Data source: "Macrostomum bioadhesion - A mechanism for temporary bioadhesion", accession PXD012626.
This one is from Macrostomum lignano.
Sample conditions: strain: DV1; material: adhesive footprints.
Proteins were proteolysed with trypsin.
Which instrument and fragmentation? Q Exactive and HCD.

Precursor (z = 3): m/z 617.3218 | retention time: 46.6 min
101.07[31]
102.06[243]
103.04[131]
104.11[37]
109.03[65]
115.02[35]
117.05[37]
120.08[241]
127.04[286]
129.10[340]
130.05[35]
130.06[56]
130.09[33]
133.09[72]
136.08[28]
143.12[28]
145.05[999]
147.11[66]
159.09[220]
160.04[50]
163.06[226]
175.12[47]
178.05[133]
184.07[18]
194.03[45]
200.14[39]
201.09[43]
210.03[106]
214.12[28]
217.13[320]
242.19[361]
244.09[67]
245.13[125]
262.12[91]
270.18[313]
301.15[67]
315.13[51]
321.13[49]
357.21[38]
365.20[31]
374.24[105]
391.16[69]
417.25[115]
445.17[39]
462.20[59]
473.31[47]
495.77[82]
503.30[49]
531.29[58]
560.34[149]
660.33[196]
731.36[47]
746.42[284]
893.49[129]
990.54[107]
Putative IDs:
- [+57.0215]-VLFNEAEPFWSVNIK, 75%
Observed mass: 1848.944 Da
Labelled peaks:
y1 147.11
y3 374.24
y4 473.31
y5 560.34
y6 746.42
y7 893.49
y8 990.54
y8^2 495.77
b2 270.18
b3 417.25
b4 531.29
b5 660.33
b6 731.36
y1-NH3 130.09
y3-NH3 357.21
y6-NH3^2 365.20
a1 129.10
a2 242.19
int. EA 201.09
int. VN 214.12
int. PF-CO 217.13
int. NE 244.09
int. PF 245.13
int. FN 262.12
int. SVN 301.15
int. NEA 315.13
int. FNE 391.16
int. FNEA 462.20
immonium E 102.06
immonium F 120.08
immonium W 159.09